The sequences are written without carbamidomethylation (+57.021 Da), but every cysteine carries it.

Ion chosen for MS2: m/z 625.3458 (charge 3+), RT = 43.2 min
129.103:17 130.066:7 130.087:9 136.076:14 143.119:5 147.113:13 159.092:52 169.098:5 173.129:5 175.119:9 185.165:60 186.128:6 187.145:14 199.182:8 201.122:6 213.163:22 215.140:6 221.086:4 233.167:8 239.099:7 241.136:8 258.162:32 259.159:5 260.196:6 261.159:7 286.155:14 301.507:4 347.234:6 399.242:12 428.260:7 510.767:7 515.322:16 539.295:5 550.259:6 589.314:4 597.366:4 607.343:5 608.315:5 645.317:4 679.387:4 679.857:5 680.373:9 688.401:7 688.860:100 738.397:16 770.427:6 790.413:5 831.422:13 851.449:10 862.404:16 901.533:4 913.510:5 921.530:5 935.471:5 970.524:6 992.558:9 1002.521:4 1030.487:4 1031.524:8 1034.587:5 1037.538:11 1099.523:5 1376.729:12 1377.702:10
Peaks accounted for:
129.103 y1-H2O
130.087 y1-NH3
147.113 y1
159.092 immonium W
169.098 int(PA)
185.165 a2
201.122 y4-NH3++
213.163 b2
258.162 y5++
260.196 y2
286.155 int(VW)
347.234 y3
399.242 b3
515.322 y5
539.295 y10++
679.857 y13-H2O++
688.860 y13++
738.397 y14++
831.422 y15++
921.530 b8-H2O
935.471 y9
1376.729 y13
Possible identities:
1. LVWVPSDK(me)SGFEPASLK (60%)
2. LVWVPSDKSGFE(me)PASLK (15%)
3. LVWVPSD(me)KSGFEPASLK (5%)
Positional isomers that this scan does not fully resolve.
From protein: Myosin-9 (MYH9, P35579)
Location: 31-47
Neutral mass: 1873.016 Da

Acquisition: Sample: Homo sapiens. Sample details: material: kidney biopsy, formalin-fixed paraffin-embedded; clinical group: focal segmental glomerulosclerosis (children). Enzymatic digestion was performed using trypsin. Fragment spectra were generated by HCD and measured on Q Exactive HF.